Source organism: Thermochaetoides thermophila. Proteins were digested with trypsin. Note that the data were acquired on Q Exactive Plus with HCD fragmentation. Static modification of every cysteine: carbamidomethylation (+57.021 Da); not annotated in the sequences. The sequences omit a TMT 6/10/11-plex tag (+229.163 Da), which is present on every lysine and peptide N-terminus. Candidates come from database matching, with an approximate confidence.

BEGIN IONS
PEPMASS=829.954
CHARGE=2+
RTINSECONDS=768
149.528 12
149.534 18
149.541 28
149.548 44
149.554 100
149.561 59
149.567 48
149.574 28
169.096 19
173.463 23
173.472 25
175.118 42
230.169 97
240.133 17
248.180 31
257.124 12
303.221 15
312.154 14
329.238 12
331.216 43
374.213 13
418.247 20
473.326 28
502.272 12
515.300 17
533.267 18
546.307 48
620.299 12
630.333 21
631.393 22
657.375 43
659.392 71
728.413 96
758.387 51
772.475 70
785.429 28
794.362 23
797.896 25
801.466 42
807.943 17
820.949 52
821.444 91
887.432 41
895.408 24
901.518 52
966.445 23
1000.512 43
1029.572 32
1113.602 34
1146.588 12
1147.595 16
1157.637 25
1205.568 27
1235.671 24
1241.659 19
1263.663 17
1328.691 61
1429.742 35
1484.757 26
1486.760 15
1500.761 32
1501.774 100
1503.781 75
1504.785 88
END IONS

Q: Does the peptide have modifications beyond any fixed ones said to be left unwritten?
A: Negative.

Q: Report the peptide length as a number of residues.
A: Peptide length = 12 residues.

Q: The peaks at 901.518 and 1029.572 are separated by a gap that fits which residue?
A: For a gap of 128.054, the match is glutamine (Q), with residue mass 128.059.

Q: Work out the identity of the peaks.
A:
mz,ion
175.12,y1
374.21,y3
502.27,y4
630.33,y5
758.39,y6
887.43,y7
1000.51,y8
1113.60,y9
1241.66,y10
1328.69,y11
331.22,b1
418.25,b2
546.31,b3
659.39,b4
772.48,b5
901.52,b6
1029.57,b7
1157.64,b8
303.22,a1
631.39,a4
820.95,p-H2O++
821.44,p-NH3++
230.17,intact tag

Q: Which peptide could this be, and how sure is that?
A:
  TSQLIEQQQQAR (high)

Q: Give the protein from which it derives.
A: Uncharacterized protein (CTHT_0002600, G0RZD7, Chaetomium thermophilum), residues 399 to 410.

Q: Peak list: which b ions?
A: b1, b2, b3, b4, b5, b6, b7 and b8.

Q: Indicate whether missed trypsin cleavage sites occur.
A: Zero.

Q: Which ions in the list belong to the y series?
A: y1, y3, y4, y5, y6, y7, y8, y9, y10 and y11.